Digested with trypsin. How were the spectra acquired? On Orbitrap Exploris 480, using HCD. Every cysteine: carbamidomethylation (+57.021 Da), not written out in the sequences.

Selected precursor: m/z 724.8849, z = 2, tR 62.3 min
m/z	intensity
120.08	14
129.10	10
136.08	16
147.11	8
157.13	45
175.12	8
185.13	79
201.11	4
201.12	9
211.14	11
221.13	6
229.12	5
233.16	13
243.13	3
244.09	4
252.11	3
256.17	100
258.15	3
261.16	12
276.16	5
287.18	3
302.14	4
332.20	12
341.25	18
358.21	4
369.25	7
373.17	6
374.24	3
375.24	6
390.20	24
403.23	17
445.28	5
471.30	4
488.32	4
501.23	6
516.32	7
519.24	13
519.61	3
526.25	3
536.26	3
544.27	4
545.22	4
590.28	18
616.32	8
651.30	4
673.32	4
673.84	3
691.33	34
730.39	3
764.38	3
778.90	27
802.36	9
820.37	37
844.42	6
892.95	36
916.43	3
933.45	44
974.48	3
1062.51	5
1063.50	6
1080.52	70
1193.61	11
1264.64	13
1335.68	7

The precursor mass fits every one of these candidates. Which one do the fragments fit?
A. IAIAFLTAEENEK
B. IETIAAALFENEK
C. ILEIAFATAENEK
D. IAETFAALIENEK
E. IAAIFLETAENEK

E fits best.

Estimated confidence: 99%
Peak assignments: 120.08 (immonium F); 129.10 (y1-18); 147.11 (y1); 157.13 (a2); 185.13 (b2); 233.16 (IF-28 internal); 243.13 (LE internal); 244.09 (EN internal); 256.17 (b3); 258.15 (y2-18); 261.16 (IF internal); 276.16 (y2); 302.14 (ETA internal); 332.20 (AIF internal); 341.25 (a4); 369.25 (b4); 373.17 (y3-17); 374.24 (IFL internal); 390.20 (y3); 403.23 (AAIF internal); 445.28 (AIFL internal); 488.32 (a5); 501.23 (y4-18); 516.32 (b5); 519.24 (y4); 590.28 (y5); 673.32 (y6-18); 691.33 (y6); 802.36 (y7-18); 820.37 (y7); 916.43 (y8-17); 933.45 (y8); 1062.51 (y9-18); 1063.50 (y9-17); 1080.52 (y9); 1193.61 (y10); 1264.64 (y11); 1335.68 (y12)